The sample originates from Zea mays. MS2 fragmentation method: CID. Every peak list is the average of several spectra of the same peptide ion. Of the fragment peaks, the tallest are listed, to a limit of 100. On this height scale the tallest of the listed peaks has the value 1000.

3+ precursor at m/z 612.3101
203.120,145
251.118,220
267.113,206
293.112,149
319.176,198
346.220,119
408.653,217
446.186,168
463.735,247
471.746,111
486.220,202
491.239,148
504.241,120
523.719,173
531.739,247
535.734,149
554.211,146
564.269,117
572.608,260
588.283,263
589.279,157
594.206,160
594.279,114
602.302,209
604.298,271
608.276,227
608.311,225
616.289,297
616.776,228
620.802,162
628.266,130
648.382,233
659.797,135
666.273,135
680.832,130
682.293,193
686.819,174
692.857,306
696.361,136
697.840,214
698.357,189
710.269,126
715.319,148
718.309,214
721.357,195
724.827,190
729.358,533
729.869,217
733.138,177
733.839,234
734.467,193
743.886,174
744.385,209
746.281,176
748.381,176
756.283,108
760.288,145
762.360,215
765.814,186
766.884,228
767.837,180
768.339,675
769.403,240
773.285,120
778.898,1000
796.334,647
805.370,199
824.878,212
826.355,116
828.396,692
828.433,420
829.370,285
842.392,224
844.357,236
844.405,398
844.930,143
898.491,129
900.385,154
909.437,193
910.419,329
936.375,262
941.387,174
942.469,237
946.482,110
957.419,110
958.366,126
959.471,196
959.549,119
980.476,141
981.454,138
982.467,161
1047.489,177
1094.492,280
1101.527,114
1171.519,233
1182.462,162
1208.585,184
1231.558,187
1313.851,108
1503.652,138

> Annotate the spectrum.
mz,ion
682.293,y5
796.334,y7 +GG
909.437,y8 +I
980.476,y9 +A
1094.492,y10 +N
1231.558,y11 +H
616.289,y11++
729.358,y13++ +II
778.898,y14++ +V
844.405,y15++ +M
463.735,b8++
844.930,b15++
251.118,a2
729.869,y13++ isotope

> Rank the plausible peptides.
FMVIIHNAIGGQDYEK [99%]

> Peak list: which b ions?
b8 and b15.

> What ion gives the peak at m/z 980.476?
The peak at m/z 980.476 comes from y9, that is, the last 9 residues (AIGGQDYEK), charge 1+.

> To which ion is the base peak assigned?
m/z 778.898 is identified as y14++, representing the last 14 residues (VIIHNAIGGQDYEK), charge 2+.

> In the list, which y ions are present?
y5, y7, y8, y9, y10, y11, y13, y14 and y15.